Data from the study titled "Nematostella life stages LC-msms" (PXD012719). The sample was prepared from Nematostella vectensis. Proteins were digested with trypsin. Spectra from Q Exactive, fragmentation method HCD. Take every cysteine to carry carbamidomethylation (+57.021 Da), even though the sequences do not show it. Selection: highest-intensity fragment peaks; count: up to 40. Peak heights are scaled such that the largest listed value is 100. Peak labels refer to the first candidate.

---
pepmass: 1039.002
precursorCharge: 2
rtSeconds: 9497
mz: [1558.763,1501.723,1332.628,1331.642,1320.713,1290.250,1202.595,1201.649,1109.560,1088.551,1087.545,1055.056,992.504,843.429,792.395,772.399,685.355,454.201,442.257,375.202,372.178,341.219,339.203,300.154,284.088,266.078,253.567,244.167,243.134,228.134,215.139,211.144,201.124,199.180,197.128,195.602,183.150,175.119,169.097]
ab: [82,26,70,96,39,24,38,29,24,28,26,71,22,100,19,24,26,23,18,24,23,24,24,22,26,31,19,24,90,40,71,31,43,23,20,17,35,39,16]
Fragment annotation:
- 175.12: y1 +R
- 685.36: y5
- 772.40: y6 +S
- 843.43: y7 +A
- 1087.55: y9 +MI
- 1202.60: y10 +D
- 1331.64: y11 +E
- 1501.72: y13 +GL
- 1558.76: y14 +G
- 243.13: b2 +IE
- 372.18: b3 +E
- 215.14: a2
- 201.12: int. SL
- 228.13: int. GGL
- 300.15: int. GLE
- 375.20: int. FGGL
- 1088.55: y9 isotope
Potential peptides:
* IEEFGGLEDMIASFSLYR, 99%
Chemical formula: C94H141N21O30S
Theoretical neutral mass: 2075.9874 Da
Share of listed intensity explained: 56%
Protein: C2 domain-containing protein (NEMVEDRAFT_v1g98802, A7RZG6)
Location: 1288-1305
Species: Nematostella vectensis
Measured neutral mass: 2075.989 Da
Order taken from the database: I1-E2, G6-L7, M10-I11, F14-Y17